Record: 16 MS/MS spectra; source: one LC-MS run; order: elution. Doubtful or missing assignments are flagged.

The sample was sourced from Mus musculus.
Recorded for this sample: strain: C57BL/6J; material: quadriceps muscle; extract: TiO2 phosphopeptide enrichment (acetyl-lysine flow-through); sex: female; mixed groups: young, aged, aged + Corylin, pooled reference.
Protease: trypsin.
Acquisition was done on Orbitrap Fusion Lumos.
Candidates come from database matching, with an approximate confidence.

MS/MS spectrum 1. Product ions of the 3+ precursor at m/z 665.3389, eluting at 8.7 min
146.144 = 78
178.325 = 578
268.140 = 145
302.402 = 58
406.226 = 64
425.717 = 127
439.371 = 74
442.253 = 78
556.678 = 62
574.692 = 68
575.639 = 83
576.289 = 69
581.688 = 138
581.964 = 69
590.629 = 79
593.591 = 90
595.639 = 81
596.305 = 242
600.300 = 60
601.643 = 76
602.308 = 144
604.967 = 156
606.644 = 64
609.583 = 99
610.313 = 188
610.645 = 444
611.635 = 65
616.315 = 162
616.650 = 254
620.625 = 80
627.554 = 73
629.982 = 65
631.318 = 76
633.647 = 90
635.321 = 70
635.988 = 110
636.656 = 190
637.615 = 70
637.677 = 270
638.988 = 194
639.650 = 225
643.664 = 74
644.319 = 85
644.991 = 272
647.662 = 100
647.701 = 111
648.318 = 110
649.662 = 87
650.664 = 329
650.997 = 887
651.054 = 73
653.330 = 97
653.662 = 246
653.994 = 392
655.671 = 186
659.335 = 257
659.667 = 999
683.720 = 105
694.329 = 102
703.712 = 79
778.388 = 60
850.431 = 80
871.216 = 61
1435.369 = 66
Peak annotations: no assignments
Likeliest peptide: no peptide assigned

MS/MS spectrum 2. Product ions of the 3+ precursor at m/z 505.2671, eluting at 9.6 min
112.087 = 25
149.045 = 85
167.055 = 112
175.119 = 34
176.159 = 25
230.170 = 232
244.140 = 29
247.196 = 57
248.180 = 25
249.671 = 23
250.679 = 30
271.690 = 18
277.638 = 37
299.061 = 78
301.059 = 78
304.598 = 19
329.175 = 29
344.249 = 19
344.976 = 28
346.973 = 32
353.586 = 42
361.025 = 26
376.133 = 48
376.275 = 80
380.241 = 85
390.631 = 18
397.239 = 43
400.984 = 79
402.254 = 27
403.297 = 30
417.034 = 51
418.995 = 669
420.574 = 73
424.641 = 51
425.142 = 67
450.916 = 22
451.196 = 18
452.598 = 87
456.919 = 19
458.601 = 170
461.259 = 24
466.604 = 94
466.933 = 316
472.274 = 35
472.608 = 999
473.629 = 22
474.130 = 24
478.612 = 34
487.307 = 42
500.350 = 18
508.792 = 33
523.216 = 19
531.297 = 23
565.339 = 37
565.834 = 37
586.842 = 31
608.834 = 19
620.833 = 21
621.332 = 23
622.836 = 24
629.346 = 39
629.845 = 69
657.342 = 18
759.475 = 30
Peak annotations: 175.12: y1 +R, 759.48: b3 +(+229.16)-GK(+229.16)D, 380.24: b3++, 508.79: b5++ +QE, 586.84: b6++ +R, 244.14: y2-H3PO4, 657.34: y5-H3PO4, 329.18: y5-H3PO4++, 472.61: precursor-H3PO4+++, 112.09: imm. R-NH3, 230.17: cleaved tag
Likeliest peptide: (+229.16)-GK(+229.16)DQERS(+79.97)R
Est. probability: 40%

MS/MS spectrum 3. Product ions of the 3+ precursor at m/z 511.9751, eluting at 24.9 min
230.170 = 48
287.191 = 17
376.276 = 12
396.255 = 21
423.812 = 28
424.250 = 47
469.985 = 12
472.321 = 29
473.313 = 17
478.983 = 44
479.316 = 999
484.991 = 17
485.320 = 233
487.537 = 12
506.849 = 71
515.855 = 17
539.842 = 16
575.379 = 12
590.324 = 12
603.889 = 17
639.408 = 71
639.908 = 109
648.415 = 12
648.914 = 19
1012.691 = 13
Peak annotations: 376.28: y1 +K(+229.16), 423.81: y3++ +IK(+229.16), 287.19: b1 +(+229.16)-G, 424.25: b2 +H, 1012.69: y5-H3PO4, 506.85: y5-H3PO4++, 575.38: y6-H3PO4++, 590.32: b4-H3PO4, 396.26: a2, 479.32: precursor-H3PO4+++, 230.17: cleaved tag
Likeliest peptide: (+229.16)-GHPS(+79.97)IK(+229.16)K(+229.16)
Est. probability: 70%

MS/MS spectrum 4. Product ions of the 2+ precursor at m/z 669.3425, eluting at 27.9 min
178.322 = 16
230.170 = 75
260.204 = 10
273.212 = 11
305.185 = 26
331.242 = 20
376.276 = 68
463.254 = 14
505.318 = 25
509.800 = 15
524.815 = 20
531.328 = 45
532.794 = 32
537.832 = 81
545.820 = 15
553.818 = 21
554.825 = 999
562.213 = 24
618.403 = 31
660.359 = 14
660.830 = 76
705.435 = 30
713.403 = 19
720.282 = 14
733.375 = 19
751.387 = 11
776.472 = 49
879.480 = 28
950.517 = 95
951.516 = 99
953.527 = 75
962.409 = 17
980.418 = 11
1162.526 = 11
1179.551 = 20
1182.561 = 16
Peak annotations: 376.28: y1 +K(+229.16), 505.32: y2 +E, 618.40: y3 +L, 720.28: b4, 962.41: b6 +LE, 660.83: precursor-NH3++, 230.17: cleaved tag
Likeliest peptide: (+229.16)-C(+45.99)EPDLEK(+229.16)
Est. probability: 25%

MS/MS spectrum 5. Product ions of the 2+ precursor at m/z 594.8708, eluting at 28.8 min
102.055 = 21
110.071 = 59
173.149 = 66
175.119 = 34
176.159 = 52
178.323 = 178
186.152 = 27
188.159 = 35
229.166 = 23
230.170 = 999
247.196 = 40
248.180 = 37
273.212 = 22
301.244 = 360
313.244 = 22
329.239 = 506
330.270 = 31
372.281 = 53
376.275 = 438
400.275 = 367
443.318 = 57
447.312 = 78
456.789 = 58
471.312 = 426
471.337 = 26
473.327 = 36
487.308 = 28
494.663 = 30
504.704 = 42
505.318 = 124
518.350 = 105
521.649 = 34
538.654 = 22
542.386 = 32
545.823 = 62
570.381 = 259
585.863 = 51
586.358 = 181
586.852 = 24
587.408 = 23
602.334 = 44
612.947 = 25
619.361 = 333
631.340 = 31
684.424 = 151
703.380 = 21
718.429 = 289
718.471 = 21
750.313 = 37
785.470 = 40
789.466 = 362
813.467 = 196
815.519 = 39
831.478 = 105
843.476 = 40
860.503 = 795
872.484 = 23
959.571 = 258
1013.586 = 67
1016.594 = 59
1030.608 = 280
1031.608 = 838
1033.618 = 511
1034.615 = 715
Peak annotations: 376.28: y1 +K(+229.16), 505.32: y2 +E, 619.36: y3 +N, 718.43: y4 +V, 789.47: y5 +A, 860.50: y6 +A, 329.24: b1 +(+229.16)-V, 400.28: b2 +A, 471.31: b3 +A, 570.38: b4 +V, 684.42: b5 +N, 813.47: b6 +E, 487.31: y2-H2O, 602.33: y3-NH3, 843.48: y6-NH3, 301.24: a1, 372.28: a2, 443.32: a3, 542.39: a4, 785.47: a6, 585.86: precursor-H2O++, 586.36: precursor-NH3++, 102.06: imm. E, 230.17: cleaved tag
Likeliest peptide: (+229.16)-VAAVNEK(+229.16)
Est. probability: 90%
Calculated monoisotopic mass: 1187.7280 Da
Order not fixed by the main ion series: none

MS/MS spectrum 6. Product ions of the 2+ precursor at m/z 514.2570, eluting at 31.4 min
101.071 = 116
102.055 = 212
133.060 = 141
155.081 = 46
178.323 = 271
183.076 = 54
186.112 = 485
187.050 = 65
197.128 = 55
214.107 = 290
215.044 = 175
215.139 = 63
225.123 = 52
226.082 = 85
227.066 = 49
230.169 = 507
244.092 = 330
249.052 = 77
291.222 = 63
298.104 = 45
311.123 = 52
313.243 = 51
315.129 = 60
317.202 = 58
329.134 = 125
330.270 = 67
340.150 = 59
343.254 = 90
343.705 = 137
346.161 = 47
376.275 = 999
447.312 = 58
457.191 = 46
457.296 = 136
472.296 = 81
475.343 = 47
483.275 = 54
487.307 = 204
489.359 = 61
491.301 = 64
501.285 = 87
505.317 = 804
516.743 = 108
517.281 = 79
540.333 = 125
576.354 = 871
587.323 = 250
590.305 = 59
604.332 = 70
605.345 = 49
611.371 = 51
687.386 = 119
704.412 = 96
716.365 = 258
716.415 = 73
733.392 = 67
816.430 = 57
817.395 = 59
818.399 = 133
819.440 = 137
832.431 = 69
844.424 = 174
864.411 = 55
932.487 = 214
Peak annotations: no assignments
Likeliest peptide: unknown

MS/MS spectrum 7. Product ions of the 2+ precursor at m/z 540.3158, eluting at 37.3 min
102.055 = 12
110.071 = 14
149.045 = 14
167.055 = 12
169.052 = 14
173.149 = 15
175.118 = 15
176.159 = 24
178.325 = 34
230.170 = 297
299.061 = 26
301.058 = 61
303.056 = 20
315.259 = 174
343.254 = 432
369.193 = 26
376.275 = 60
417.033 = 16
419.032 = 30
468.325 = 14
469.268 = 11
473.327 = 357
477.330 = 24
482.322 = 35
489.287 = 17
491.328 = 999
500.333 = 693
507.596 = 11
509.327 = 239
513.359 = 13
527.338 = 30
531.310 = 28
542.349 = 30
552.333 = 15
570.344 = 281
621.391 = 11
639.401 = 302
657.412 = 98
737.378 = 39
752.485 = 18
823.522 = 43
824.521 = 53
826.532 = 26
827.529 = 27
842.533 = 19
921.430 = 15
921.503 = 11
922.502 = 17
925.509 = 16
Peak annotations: no assignments
Likeliest peptide: unknown

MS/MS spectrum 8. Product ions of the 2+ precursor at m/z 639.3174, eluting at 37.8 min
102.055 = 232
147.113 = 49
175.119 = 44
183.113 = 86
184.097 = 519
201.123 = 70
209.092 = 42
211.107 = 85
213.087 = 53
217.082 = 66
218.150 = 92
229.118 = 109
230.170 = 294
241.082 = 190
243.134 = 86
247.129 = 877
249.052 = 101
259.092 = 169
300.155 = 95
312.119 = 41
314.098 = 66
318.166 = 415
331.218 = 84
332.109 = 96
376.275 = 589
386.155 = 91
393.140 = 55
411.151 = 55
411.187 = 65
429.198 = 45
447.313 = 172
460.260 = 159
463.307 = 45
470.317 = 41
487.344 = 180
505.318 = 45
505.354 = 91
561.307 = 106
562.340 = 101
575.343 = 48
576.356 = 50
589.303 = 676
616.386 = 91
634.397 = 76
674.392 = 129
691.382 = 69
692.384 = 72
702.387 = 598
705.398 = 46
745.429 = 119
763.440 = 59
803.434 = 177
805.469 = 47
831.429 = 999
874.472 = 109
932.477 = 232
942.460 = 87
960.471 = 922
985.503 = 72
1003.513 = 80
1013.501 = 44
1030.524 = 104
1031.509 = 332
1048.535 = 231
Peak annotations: no assignments
Likeliest peptide: unknown

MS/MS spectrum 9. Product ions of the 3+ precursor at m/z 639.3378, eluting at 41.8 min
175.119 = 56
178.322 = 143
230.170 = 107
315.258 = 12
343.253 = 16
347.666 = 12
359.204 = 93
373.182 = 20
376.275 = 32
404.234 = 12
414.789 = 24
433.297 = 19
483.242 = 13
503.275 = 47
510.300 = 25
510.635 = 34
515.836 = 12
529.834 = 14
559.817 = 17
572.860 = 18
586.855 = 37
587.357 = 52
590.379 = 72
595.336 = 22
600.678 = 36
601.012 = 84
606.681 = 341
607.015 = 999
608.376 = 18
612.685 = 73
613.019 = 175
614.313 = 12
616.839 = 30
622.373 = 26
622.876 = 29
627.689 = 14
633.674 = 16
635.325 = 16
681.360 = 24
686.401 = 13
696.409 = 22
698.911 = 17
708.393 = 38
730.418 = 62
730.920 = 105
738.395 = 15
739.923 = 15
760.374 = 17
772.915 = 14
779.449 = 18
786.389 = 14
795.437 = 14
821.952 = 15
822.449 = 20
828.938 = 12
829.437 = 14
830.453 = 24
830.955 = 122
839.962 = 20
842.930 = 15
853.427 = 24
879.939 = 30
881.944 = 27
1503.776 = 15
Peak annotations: 175.12: y1 +R, 359.20: y3 +PS, 343.25: b1 +(+229.16)-L, 414.79: b3++ +K(+229.16)Q, 529.83: b5++ +TE, 586.86: b6++ +N, 622.37: b7++ +A, 760.37: y7-H3PO4, 738.40: y11-H3PO4++, 730.42: b9-H3PO4++, 315.26: a1, 606.68: precursor-H3PO4+++, 230.17: cleaved tag, 587.36: b6++ M+1, 622.88: b7++ M+1, 730.92: b9-H3PO4++ M+1
Likeliest peptide: (+229.16)-LK(+229.16)QTENAFS(+79.97)PSR
Est. probability: 65%

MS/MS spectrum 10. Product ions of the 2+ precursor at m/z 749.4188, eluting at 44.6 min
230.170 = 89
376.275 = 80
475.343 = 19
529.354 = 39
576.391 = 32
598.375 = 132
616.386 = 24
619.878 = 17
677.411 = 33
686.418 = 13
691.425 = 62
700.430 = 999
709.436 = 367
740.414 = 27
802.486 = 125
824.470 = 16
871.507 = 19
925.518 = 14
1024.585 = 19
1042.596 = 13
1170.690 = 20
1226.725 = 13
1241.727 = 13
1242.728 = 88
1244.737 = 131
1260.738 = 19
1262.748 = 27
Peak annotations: no assignments
Likeliest peptide: none found

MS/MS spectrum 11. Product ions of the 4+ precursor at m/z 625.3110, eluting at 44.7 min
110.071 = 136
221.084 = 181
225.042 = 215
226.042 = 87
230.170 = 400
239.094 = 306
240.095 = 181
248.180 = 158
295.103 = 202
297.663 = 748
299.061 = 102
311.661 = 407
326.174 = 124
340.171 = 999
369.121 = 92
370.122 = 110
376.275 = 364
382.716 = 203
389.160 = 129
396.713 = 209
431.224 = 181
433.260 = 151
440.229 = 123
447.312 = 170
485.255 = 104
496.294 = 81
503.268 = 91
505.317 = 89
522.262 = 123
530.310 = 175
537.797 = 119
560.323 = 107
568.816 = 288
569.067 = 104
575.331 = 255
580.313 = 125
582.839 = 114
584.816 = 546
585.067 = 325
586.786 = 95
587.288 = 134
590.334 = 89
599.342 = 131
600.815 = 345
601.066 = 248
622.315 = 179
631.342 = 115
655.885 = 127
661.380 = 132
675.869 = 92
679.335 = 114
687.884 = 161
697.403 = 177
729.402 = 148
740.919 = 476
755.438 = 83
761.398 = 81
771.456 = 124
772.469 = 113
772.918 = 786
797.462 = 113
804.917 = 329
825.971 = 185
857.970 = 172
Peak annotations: 376.28: y1 +K(+229.16), 447.31: y2 +A, 631.34: y9++, 687.88: y10++ +L, 761.40: y11++ +M(+15.99), 804.92: y12++ +S, 389.16: b5++, 599.34: y9-CH4SO++, 655.89: y10-CH4SO++, 729.40: y11-CH4SO++, 772.92: y12-CH4SO++, 485.26: b3-H3PO4, 622.32: b4-H3PO4, 311.66: b4-H3PO4++, 679.34: b5-H3PO4, 340.17: b5-H3PO4++, 396.71: b6-H3PO4++, 440.23: b7-H3PO4++, 600.82: precursor-H3PO4++++, 110.07: imm. H, 230.17: cleaved tag, 601.07: precursor-H3PO4++++ M+1
Likeliest peptide: (+229.16)-EGS(+79.97)HGLSM(+15.99)LGRPDIEM(+15.99)AK(+229.16)
Est. probability: 98%
Calculated monoisotopic mass: 2497.2112 Da
Order not fixed by the main ion series: E1-G5, G10-M16

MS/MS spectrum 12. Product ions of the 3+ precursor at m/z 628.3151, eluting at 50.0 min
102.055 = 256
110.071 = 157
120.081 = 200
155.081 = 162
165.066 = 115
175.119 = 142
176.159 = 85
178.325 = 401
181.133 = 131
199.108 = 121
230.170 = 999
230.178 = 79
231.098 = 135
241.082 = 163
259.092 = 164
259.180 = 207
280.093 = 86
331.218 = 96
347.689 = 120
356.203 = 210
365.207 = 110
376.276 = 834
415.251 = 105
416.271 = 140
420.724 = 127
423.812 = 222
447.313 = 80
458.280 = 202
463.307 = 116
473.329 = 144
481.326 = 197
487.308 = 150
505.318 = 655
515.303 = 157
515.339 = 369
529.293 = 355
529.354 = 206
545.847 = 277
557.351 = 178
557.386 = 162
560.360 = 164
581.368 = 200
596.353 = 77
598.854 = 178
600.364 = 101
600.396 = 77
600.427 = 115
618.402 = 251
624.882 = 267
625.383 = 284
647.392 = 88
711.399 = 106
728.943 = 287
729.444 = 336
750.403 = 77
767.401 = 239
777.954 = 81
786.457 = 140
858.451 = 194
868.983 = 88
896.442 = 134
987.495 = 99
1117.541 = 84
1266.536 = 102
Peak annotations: 376.28: y1 +K(+229.16), 505.32: y2 +E, 618.40: y3 +L, 767.40: y4 +C(+45.99), 896.44: y5 +E, 415.25: b2 +(+229.16)-GQ, 529.29: b3 +N, 858.45: b6 +VTE, 987.50: b7 +E, 487.31: y2-H2O, 600.40: y3-H2O, 711.40: b5-H2O, 102.06: imm. E, 230.17: cleaved tag
Likeliest peptide: (+229.16)-GQNVTEEEC(+45.99)LEK(+229.16)
Est. probability: 98%
Calculated monoisotopic mass: 1881.9218 Da
Order not fixed by the main ion series: G1-Q2, V4-E6

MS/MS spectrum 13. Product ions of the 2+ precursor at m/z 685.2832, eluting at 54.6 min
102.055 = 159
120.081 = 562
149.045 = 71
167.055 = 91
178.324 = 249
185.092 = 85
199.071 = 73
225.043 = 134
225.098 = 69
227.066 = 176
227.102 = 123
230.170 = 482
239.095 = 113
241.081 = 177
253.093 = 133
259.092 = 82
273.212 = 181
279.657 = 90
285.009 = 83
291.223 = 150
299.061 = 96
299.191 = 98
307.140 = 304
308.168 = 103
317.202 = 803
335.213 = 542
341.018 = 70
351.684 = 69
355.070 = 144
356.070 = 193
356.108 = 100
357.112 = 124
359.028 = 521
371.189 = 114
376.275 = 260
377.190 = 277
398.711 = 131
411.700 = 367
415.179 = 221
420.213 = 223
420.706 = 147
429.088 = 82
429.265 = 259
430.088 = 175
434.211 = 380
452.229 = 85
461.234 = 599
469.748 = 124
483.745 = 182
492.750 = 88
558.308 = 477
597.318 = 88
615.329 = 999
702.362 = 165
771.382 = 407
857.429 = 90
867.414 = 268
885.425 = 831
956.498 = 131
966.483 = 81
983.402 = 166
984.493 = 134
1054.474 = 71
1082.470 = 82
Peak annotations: no assignments
Likeliest peptide: not identified

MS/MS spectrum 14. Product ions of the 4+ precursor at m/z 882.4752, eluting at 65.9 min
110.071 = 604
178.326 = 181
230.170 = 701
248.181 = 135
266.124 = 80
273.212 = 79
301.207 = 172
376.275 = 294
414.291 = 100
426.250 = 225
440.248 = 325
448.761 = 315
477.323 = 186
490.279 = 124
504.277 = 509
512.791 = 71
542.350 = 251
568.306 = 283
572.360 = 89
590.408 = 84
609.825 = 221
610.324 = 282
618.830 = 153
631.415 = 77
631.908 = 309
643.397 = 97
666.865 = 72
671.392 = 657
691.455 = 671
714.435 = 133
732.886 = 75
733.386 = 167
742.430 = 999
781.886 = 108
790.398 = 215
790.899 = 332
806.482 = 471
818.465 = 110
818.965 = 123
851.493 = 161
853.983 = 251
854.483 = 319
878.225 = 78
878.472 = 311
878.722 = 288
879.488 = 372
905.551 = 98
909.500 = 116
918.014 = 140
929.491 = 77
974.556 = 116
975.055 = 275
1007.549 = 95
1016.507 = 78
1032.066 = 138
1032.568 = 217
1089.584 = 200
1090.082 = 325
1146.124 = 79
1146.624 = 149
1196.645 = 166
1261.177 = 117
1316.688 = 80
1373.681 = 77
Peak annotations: no assignments
Likeliest peptide: no peptide assigned

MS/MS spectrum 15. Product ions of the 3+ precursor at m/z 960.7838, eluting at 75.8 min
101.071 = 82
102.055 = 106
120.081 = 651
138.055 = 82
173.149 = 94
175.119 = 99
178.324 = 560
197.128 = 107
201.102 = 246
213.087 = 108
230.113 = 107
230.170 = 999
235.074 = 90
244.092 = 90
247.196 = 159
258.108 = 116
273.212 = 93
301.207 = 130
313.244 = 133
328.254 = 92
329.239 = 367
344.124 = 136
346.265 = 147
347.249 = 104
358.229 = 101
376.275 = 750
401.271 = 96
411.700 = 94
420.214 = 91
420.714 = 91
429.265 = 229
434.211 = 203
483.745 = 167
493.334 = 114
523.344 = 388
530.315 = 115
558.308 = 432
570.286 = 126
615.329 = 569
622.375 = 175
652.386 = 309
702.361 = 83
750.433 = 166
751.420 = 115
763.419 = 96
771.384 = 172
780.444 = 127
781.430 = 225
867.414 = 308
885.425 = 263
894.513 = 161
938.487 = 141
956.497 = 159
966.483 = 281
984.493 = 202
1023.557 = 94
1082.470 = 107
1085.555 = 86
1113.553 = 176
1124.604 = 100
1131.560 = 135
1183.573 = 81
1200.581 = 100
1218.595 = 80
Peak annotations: no assignments
Likeliest peptide: none found

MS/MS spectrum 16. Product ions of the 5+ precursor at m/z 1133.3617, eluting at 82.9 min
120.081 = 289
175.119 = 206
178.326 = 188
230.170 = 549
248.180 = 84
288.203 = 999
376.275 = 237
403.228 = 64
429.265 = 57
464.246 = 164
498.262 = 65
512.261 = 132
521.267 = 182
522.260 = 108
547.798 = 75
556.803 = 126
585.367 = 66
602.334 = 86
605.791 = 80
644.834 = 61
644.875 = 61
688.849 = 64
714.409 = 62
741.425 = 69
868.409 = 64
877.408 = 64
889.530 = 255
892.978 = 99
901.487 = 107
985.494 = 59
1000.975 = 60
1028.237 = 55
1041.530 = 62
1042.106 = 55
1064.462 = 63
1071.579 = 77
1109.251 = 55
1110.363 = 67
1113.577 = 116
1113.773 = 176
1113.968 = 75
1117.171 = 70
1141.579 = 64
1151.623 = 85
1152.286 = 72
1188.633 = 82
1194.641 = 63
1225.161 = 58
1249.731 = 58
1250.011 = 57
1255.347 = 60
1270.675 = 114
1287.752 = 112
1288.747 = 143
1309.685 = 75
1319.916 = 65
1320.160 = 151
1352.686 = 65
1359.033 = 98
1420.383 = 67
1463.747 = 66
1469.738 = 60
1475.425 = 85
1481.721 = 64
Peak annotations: no assignments
Likeliest peptide: none found